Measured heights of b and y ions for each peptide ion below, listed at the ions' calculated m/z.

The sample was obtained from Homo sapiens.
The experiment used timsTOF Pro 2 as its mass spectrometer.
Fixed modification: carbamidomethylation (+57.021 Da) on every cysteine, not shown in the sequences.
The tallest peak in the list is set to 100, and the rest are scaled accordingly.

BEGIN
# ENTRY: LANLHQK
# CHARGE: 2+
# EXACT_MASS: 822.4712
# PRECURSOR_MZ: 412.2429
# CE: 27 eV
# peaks
299.171=65.2 "b3"
412.230=34.8 "y3"
412.255=32.6 "b4"
525.314=40.6 "y4"
639.357=68.5 "y5"
710.394=100.0 "y6"
END

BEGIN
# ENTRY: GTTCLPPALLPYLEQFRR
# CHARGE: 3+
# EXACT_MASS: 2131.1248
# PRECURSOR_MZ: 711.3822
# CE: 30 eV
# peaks
751.928=100.0 "y12^2"
800.454=77.1 "y13^2"
856.996=66.2 "y14^2"
987.535=66.2 "y16^2"
1108.590=56.7 "y8"
END

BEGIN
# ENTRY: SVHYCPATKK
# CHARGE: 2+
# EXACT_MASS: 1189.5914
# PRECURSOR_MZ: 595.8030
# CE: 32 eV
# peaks
324.167=100.0 "b3"
376.255=55.6 "y3"
447.293=58.6 "y4"
487.230=88.9 "b4"
544.345=59.6 "y5"
647.261=92.9 "b5"
704.376=44.4 "y6"
815.350=48.5 "b7"
867.439=86.9 "y7"
916.398=51.5 "b8"
1004.498=33.3 "y8"
1044.493=21.2 "b9"
END

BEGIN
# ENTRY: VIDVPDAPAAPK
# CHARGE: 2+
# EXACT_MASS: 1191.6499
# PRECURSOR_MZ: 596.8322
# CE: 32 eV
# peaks
244.166=50.0 "y2"
328.187=42.0 "b3"
427.255=47.3 "b4"
483.293=100.0 "y5"
554.330=43.3 "y6"
669.357=30.0 "y7"
766.409=89.4 "y8"
865.478=32.7 "y9"
980.505=41.3 "y10"
END

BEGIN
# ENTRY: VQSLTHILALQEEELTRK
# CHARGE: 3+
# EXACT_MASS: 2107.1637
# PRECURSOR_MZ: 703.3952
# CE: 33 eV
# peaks
315.166=34.0 "b3"
452.740=68.6 "y7^2"
482.285=32.0 "b9^2"
538.827=56.2 "b10^2"
573.312=52.3 "y9^2"
602.856=54.2 "b11^2"
608.830=65.4 "y10^2"
646.388=69.9 "y5"
665.372=66.0 "y11^2"
666.357=53.6 "b6"
721.914=38.6 "y12^2"
775.431=12.4 "y6"
779.441=47.7 "b7"
790.444=69.9 "y13^2"
840.968=100.0 "y14^2"
892.525=26.8 "b8"
897.510=40.5 "y15^2"
904.473=17.0 "y7"
941.026=64.7 "y16^2"
963.562=61.4 "b9"
1005.055=85.6 "y17^2"
1032.532=11.8 "y8"
1145.616=55.6 "y9"
1216.653=26.8 "y10"
END

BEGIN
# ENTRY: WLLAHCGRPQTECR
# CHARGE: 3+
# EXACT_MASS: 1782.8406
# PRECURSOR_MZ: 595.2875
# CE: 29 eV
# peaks
300.171=23.3 "b2"
335.150=21.0 "y2"
413.255=16.4 "b3"
484.292=14.3 "b4"
497.756=15.8 "b8^2"
502.241=14.7 "y8^2"
565.240=21.9 "y4"
582.256=26.3 "y9^2"
621.351=9.2 "b5"
650.785=25.4 "y10^2"
686.304=60.1 "y11^2"
725.356=19.5 "b12^2"
742.846=100.0 "y12^2"
781.381=15.3 "b6"
790.351=15.6 "y6"
799.388=22.3 "y13^2"
END

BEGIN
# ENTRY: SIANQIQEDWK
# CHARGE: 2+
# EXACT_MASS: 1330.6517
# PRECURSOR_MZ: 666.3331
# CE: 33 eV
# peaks
333.192=71.4 "y2"
386.203=60.5 "b4"
448.219=100.0 "y3"
514.262=79.0 "b5"
577.262=55.5 "y4"
627.346=63.0 "b6"
705.320=68.9 "y5"
818.404=52.1 "y6"
946.463=82.4 "y7"
999.474=50.4 "b9"
1060.506=43.7 "y8"
1131.543=18.5 "y9"
1185.553=16.8 "b10"
END

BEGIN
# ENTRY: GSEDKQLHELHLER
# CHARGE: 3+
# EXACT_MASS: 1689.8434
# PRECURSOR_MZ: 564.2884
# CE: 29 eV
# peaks
389.130=41.0 "b4"
417.246=32.4 "y3"
448.217=83.3 "b8^2"
467.249=97.1 "y7^2"
512.738=33.5 "b9^2"
517.225=38.2 "b5"
523.791=43.9 "y8^2"
554.305=65.3 "y4"
569.280=86.7 "b10^2"
587.820=27.7 "y9^2"
637.810=34.7 "b11^2"
651.867=35.3 "y10^2"
667.389=100.0 "y5"
694.352=30.1 "b12^2"
709.381=49.7 "y11^2"
758.368=24.9 "b7"
758.873=29.5 "b13^2"
773.902=53.8 "y12^2"
796.431=38.2 "y6"
895.427=44.5 "b8"
933.490=38.2 "y7"
1024.469=24.3 "b9"
1046.574=15.0 "y8"
END